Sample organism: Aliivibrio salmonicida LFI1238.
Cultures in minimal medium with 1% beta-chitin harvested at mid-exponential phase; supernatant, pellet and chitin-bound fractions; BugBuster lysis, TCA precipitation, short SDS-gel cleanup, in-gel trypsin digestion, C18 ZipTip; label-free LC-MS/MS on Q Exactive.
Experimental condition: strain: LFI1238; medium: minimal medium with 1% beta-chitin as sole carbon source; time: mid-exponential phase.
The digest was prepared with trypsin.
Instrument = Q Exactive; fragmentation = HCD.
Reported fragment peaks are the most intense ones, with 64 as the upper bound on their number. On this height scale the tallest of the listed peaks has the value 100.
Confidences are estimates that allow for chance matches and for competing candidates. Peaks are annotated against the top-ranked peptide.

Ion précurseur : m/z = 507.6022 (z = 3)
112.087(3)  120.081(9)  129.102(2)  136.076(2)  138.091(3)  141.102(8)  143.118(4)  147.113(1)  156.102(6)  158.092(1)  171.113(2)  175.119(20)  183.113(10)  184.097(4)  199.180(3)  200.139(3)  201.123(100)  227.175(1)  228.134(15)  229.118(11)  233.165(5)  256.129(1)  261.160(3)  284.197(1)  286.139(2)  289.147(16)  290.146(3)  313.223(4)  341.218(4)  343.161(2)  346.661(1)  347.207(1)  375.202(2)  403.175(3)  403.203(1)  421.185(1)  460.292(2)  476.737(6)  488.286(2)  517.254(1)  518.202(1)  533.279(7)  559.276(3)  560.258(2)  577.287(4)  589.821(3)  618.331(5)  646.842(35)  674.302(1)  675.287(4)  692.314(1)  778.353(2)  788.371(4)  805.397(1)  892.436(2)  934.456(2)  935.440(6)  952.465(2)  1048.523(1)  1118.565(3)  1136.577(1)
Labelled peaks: 201.123 a2, 646.842 y11++, 175.119 y1, 289.147 y4++, 228.134 LGG internal, 229.118 b2, 120.081 immonium F, 533.279 y8++, 476.737 y7++, 935.440 y7-NH3, 233.165 IF-CO internal, 618.331 y10++, 577.287 y4, 675.287 y5-NH3, 341.218 LGGL internal, 143.118 LG-CO internal, 788.371 y6-NH3, 112.087 immonium R-NH3, 290.146 y2, 261.160 IF internal, 199.180 LI-CO internal, 559.276 y4-H2O, 403.175 DMR internal, 589.821 y9++, 560.258 y4-NH3, 343.161 b4, 171.113 LG internal, 934.456 y7-H2O, 286.139 b3, 952.465 y7, 692.314 y5, 403.203 y6++, 284.197 GLI internal, 346.661 y5++, 227.175 LI internal, 1048.523 y8-NH3, 805.397 y6, 158.092 y1-NH3, 674.302 y5-H2O, 518.202 DMRD internal
Plausible peptides: {"DLGGLIFIDMRDR": 0.99}
Mods: none | Matched intensity: 84% | Bonds covered: 10 of 12 | Precursor neutral mass: 1519.785 Da | Order taken from the database: D1-L2, M10-R11